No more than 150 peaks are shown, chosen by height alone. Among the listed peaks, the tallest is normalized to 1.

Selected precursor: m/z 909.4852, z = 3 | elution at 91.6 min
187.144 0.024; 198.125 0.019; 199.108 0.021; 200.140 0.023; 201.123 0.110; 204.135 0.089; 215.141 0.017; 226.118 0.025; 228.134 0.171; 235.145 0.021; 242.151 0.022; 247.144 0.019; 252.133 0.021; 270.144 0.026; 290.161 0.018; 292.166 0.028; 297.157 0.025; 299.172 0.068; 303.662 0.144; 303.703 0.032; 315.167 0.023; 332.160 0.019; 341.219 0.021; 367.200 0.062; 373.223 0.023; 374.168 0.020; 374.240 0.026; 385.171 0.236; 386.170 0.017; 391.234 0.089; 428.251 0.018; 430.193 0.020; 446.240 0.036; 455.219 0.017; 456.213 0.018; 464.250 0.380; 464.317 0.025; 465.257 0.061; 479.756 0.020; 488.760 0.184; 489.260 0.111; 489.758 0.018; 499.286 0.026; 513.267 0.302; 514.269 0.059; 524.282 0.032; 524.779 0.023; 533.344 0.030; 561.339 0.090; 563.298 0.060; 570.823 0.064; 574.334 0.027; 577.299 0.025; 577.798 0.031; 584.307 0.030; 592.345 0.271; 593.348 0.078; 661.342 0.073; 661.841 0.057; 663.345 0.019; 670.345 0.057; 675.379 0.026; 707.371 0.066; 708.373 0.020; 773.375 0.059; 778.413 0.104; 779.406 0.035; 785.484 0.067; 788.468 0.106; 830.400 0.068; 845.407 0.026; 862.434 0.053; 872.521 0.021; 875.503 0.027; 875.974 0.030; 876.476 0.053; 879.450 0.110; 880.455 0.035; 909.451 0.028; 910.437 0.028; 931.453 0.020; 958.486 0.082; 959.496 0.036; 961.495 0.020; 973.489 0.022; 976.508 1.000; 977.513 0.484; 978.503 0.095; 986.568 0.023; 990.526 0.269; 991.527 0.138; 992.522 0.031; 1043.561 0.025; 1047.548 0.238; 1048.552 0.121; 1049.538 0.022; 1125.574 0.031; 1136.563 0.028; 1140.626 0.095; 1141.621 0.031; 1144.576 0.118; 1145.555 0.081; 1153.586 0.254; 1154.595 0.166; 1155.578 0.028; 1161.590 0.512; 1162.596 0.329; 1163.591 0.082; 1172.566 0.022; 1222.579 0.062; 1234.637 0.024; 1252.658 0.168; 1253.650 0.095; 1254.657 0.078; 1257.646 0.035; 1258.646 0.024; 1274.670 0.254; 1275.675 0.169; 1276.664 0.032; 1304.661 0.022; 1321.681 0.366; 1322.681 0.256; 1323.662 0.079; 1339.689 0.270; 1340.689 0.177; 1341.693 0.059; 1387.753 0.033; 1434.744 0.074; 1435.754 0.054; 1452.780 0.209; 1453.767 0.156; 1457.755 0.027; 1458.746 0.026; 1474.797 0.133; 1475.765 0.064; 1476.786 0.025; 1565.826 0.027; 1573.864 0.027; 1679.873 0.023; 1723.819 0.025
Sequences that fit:
1. KYVGLNLSDYVSIINAPTADKPYGK, probability 99%
PTMs: none | Molecular formula: C125H196N30O38 | Monoisotopic mass: 2725.4327 Da | Precursor error: +0.4 ppm | Matched intensity: 82% | Bonds covered: 21 of 24 | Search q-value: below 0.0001 | Protein: Aminopeptidase (pepC, A0AAX1K125) | Location: 250-274 | Species: Streptococcus mutans | Order taken from the database: K1-Y2, G4-L5, G24-K25
Marked peaks:
int. PT	199.108
int. LN-CO	200.140
int. LS	201.123
y2	204.135
int. LN	228.134
int. APT-H2O	252.133
int. APT	270.144
b2	292.166
int. NLS-H2O	297.157
int. INA	299.172
int. NLS	315.167
int. LNL	341.219
y3	367.200
b3-H2O	373.223
int. PTAD	385.171
b3	391.234
int. LNLS	428.251
int. NLSD	430.193
y4-H2O	446.240
y4	464.250
y4 M+1	465.257
y9-H2O^2	479.756
y9^2	488.760
y9^2 M+1	489.260
y9^2 M+2	489.758
int. PTADK	513.267
int. PTADK M+1	514.269
y10^2	524.282
a5	533.344
b5	561.339
b10^2	577.299
b10^2 M+1	577.798
y5	592.345
y5 M+1	593.348
b12-H2O^2	661.342
b12-H2O^2 M+1	661.841
b12^2	670.345
b6	675.379
y6	707.371
y6 M+1	708.373
y7	778.413
y22^3	779.406
b7	788.468
y8-NH3	862.434
b8	875.503
b16^2	875.974
b16^2 M+1	876.476
y8	879.450
y8 M+1	880.455
y9-H2O	958.486
y9-H2O M+1	959.496
y18-NH3^2	961.495
b9-NH3	973.489
y9	976.508
y9 M+1	977.513
b9	990.526
b9 M+1	991.527
b9 M+2	992.522
y10	1047.548
y10 M+1	1048.552
b10-NH3	1136.563
y11-NH3	1144.576
b10	1153.586
b10 M+1	1154.595
y11	1161.590
y11 M+1	1162.596
y11 M+2	1163.591
b11-H2O	1234.637
b11	1252.658
y12-NH3	1257.646
y12-NH3 M+1	1258.646
y12	1274.670
y12 M+1	1275.675
b12-H2O	1321.681
b12-H2O M+1	1322.681
b12	1339.689
b12 M+1	1340.689
b12 M+2	1341.693
y13	1387.753
b13-H2O	1434.744
b13-H2O M+1	1435.754
b13	1452.780
y14-NH3	1457.755
y14	1474.797
y15	1573.864
b15	1679.873

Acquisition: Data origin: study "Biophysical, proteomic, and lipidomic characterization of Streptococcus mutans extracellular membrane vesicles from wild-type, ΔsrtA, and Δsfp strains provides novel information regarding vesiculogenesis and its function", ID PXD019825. The sample is from Streptococcus mutans serotype C. Conditions of this sample: material: cytoplasmic membrane; medium: Terleckyj defined medium; genotype: wild type. Digest: trypsin. Tandem mass spectra were obtained on Q Exactive HF.